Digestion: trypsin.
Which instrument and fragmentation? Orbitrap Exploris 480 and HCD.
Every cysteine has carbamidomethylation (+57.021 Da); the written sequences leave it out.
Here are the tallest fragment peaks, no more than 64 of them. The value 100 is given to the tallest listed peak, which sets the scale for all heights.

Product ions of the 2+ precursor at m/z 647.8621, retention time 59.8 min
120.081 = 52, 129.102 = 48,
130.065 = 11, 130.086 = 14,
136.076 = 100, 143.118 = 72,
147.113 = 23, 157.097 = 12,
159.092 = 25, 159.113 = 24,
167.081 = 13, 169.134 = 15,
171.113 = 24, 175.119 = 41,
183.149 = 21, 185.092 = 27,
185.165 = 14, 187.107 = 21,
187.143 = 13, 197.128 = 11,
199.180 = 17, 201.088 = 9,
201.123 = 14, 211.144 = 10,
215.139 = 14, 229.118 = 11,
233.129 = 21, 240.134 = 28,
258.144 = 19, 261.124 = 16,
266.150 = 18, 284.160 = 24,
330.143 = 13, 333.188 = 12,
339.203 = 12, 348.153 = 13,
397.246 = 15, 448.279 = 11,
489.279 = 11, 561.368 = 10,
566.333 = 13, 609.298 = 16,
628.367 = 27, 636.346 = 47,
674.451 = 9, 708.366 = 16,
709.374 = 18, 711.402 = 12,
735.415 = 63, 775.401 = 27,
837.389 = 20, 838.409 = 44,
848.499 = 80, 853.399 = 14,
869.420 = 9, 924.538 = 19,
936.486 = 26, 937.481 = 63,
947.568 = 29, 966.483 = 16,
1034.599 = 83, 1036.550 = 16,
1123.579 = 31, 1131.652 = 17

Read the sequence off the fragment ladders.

For precursor m/z 647.8621 and charge 2+: neutral mass 1293.710 Da.

y ions: C-terminus first, starting mass water plus a proton (19.018):
y1 175.119: +156.101 = R
y(n) 489.279: +314.160 = possibly K + W (order not shown)
y(n) 636.346: +147.067 = F
y(n) 735.415: +99.069 = V
y(n) 848.499: +113.084 = L/I
y(n) 947.568: +99.069 = V
y(n) 1034.599: +87.031 = S
y(n) 1131.652: +97.053 = P
Remaining mass between the last y ion and MH+: 163.06 = Y

From a start of one proton (1.007), the b ions read from the N-terminal end:
b2 261.124: +260.117 = possibly L/I + M(+15.99), or P + Y (order not shown)
b3 348.153: +87.029 = S

Reading, N- to C-terminus: YPSVLVF(314.160 Da)R (unresolved stretches are given as masses). Any L could be I.

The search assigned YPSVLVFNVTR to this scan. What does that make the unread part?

314.160 = NVT (calculated 314.159)
Total: 1293.708 Da calculated, 1293.710 Da from the precursor.

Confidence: near certain
Annotation: 120.081 imm. F, 136.076 imm. Y, 175.119 y(1), 233.129 a(2), 261.124 b(2), 266.150 internal PSV-H2O, 284.160 internal PSV, 330.143 b(3)-H2O, 348.153 b(3), 397.246 internal PSVL, 489.279 y(4), 566.333 y(10)^2, 636.346 y(5), 735.415 y(6), 848.499 y(7), 947.568 y(8), 1034.599 y(9), 1131.652 y(10)